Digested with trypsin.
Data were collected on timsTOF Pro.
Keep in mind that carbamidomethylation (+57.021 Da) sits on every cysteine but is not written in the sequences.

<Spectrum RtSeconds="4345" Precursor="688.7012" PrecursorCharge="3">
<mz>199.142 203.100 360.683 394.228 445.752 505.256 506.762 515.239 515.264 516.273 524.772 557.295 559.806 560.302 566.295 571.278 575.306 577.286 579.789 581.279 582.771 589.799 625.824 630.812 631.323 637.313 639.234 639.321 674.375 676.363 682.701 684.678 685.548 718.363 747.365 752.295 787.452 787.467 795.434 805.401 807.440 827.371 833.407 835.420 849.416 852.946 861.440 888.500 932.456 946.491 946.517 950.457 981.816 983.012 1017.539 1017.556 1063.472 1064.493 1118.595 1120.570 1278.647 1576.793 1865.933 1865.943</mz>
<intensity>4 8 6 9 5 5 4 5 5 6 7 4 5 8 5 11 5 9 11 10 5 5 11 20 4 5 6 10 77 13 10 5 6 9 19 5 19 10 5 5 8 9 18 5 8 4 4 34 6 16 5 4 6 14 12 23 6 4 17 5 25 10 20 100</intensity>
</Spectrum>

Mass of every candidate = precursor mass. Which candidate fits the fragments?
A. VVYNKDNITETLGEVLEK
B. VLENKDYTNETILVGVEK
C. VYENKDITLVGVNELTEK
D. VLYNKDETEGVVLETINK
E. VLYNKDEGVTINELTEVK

Candidate A, VVYNKDNITETLGEVLEK. b and y ions matched in the spectrum: 14 for A, 1 for B, 1 for C, 1 for D and 1 for E.

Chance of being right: 0.99
Interpreted peaks:
674.375	y6
787.452	y7
394.228	y7++
888.500	y8
1017.539	y9
1118.595	y10
559.806	y10++
1865.943	y16
983.012	y17++
199.142	b2
833.407	b7
946.491	b8
639.321	b11++
1576.793	b14
515.264	b9-H2O++
579.789	b10-H2O++
630.812	b11-NH3++
682.701	p-H2O+++